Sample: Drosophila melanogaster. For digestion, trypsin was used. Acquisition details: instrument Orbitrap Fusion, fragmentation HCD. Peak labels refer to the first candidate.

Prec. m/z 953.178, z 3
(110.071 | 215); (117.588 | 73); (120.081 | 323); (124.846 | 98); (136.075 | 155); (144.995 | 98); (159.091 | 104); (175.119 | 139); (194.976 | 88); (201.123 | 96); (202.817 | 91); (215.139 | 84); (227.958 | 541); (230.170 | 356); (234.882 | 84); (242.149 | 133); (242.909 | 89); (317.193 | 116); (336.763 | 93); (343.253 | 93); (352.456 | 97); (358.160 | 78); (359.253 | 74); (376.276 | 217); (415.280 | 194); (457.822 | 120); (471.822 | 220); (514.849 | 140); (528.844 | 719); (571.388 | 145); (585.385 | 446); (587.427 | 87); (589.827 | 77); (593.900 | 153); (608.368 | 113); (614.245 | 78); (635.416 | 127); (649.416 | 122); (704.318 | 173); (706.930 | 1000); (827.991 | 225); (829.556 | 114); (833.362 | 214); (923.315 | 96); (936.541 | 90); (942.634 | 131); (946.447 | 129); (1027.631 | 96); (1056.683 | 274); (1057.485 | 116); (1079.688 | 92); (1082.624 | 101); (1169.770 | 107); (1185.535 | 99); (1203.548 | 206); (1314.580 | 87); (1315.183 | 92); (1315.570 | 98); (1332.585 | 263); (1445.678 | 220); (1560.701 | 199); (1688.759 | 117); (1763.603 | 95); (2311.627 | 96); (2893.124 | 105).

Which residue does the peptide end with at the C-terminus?
Residue: arginine (R).

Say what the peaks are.
- 175.119: y1
- 230.170: tag ion
- 242.149: int(IQ)
- 317.193: y3
- 358.160: int(DLE)
- 415.280: b3²⁺
- 471.822: b4²⁺
- 528.844: b5²⁺
- 585.385: b6²⁺
- 587.427: b1
- 649.416: b7²⁺
- 704.318: y6
- 706.930: b8²⁺
- 827.991: b10²⁺
- 829.556: b3
- 833.362: y7
- 942.634: b4
- 946.447: y8
- 1056.683: b5
- 1057.485: y9-NH3
- 1169.770: b6
- 1185.535: y10-H2O
- 1203.548: y10
- 1314.580: y11-H2O
- 1315.570: y11-NH3
- 1332.585: y11
- 1445.678: y12
- 1560.701: y13
- 1688.759: y14

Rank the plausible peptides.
{"(+229.16)-K(+229.16)LELNIQDLEEQLEEEEAAR": "almost certain"}

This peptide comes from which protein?
Myosin heavy chain, non-muscle (zip, Q99323), residues 1031 to 1050; it is shared, with other genes numbering 1.